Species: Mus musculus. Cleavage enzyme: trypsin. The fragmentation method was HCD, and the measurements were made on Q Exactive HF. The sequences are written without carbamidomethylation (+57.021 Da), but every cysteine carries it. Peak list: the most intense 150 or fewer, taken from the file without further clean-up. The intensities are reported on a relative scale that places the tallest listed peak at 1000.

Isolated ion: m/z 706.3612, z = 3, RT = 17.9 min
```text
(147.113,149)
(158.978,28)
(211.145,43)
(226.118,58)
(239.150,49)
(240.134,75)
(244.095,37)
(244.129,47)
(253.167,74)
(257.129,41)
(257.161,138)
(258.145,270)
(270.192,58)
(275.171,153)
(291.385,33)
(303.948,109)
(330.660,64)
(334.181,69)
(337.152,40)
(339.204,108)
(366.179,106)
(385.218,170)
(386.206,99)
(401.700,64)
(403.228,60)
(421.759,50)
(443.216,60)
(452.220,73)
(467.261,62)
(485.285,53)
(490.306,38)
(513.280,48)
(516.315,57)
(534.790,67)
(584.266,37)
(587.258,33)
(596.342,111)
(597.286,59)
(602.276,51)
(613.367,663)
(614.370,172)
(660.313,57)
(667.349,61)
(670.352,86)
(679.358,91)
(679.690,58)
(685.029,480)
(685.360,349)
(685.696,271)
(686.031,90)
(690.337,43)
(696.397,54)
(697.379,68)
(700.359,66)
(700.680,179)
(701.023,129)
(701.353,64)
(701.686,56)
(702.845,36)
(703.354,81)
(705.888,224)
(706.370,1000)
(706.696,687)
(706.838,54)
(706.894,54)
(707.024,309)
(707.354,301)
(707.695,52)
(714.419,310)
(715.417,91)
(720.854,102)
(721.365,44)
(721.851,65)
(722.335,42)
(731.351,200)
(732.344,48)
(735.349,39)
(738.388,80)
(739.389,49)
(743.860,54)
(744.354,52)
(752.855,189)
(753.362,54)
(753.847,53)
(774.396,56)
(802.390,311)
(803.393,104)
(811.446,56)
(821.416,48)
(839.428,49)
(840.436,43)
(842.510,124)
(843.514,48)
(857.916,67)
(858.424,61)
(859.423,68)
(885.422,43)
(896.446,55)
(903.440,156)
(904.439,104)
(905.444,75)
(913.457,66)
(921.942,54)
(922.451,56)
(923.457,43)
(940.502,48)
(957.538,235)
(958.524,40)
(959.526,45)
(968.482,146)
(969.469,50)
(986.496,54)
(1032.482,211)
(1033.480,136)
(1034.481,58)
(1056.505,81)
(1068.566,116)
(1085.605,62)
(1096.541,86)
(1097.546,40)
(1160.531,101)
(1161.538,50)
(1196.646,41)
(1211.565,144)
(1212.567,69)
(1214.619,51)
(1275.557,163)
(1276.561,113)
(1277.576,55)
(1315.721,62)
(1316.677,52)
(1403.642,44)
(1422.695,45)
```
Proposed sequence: IRDQM(ox)AATEQDKTPLQQK - 99%
Modified residues: oxidation on M5; Chemical formula: C87H149N27O32S; Calculated monoisotopic mass: 2116.0583 Da; Precursor mass error: +1.7 ppm; Backbone bonds with an ion: 16 of 17; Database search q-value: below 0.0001; Protein match: Sarcoplasmic/endoplasmic reticulum calcium ATPase 1 (Atp2a1, Q8R429); Position in protein: 235-252; Organism: Mus musculus; Residues the ladder does not order: I1-R2
Assignments: 147.113 y1 | 211.145 internal PL | 244.095 internal DQ | 244.129 internal DK | 253.167 b2-NH3 | 257.161 y2-H2O | 258.145 y2-NH3 | 270.192 b2 | 275.171 y2 | 330.660 b5²⁺ | 339.204 internal PLQ | 366.179 b6²⁺ | 385.218 b3 | 386.206 y3-NH3 | 401.700 b7²⁺ | 403.228 y3 | 421.759 y7²⁺ | 443.216 b8-H2O²⁺ | 452.220 b8²⁺ | 467.261 internal PLQQ | 485.285 a4 | 513.280 b4 | 516.315 y4 | 534.790 y9-NH3²⁺ | 596.342 y5-NH3 | 613.367 y5 | 614.370 y5+i | 660.313 b5 | 667.349 b6-CH4SO | 685.029 precursor-CH4SO³⁺ | 685.360 precursor-CH4SO³⁺+i | 685.696 precursor-CH4SO³⁺+2i | 686.031 precursor-CH4SO³⁺+3i | 696.397 y6-H2O | 697.379 y6-NH3 | 700.359 precursor-H2O³⁺ | 700.680 precursor-NH3³⁺ | 703.354 a6 | 714.419 y6 | 715.417 y6+i | 731.351 b6 | 738.388 b7-CH4SO | 739.389 b7-CH4SO+i | 743.860 b13-H2O²⁺ | 752.855 b13²⁺ | 753.362 b13²⁺+i | 774.396 a7 | 802.390 b7 | 803.393 b7+i | 842.510 y7 | 843.514 y7+i | 857.916 b15²⁺ | 858.424 b15²⁺+i | 885.422 b8-H2O | 903.440 b8 | 904.439 b8+i | 905.444 b8+2i | 913.457 b16-NH3²⁺ | 921.942 b16²⁺ | 922.451 b16²⁺+i | 940.502 y8-NH3 | 957.538 y8 | 968.482 b9-CH4SO | 1032.482 b9 | 1033.480 b9+i | 1034.481 b9+2i | 1068.566 y9-NH3 | 1085.605 y9 | 1096.541 b10-CH4SO | 1097.546 b10-CH4SO+i | 1160.531 b10 | 1161.538 b10+i | 1196.646 y10-H2O | 1211.565 b11-CH4SO | 1212.567 b11-CH4SO+i | 1214.619 y10 | 1275.557 b11 | 1276.561 b11+i | 1403.642 b12